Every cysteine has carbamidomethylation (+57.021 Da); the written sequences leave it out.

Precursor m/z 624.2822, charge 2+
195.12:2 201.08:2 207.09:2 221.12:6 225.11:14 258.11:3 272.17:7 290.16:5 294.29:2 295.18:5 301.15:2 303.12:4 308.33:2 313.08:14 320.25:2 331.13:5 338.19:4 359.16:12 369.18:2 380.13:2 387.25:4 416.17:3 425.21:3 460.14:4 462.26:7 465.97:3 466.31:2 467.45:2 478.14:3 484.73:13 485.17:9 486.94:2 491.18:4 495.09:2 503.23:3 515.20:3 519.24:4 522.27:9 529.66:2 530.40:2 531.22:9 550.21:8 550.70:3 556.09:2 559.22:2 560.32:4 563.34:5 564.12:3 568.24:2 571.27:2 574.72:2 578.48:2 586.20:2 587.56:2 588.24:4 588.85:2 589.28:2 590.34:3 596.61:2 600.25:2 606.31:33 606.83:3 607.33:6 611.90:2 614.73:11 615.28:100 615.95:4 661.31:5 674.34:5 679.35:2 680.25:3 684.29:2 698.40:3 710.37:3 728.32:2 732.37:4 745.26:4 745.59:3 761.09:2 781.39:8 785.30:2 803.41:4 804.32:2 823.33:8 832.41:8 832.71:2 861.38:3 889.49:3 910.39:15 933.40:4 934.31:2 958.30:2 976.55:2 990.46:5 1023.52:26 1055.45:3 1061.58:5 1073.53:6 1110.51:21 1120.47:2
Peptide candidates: {"HSLSGSEYPDR": 0.99}
Mods: none; Backbone bonds with an ion: 9 of 10; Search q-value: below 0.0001; Protein: Galactokinase (AB1Y20_021964, A0AB34JGH7); Location: 218-228; Species: Prymnesium parvum; Neutral mass: 1246.550 Da
Explained peaks: 615.28 [precursor-H2O++], 1023.52 [y9], 1110.51 [y10], 910.39 [y8], 225.11 [b2], 823.33 [y7], 550.21 [y4], 272.17 [y2-H2O], 1073.53 [b10], 290.16 [y2], 661.31 [y5-H2O], 338.19 [b3], 387.25 [y3], 861.38 [b8], 1055.45 [b10-H2O], 680.25 [b7-H2O], 425.21 [b4], 698.40 [b7], 679.35 [y5], 320.25 [b3-H2O]

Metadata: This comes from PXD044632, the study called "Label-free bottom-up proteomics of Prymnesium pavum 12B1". Organism(s): Prymnesium parvum. The sample: strain: 12B1; material: lyophilized cell pellet; extract: tryptic peptides (urea/SDS lysate). Protease used: trypsin. Instrument: Orbitrap Fusion; fragmentation: CID. Fragment tolerance: 0.5 m/z.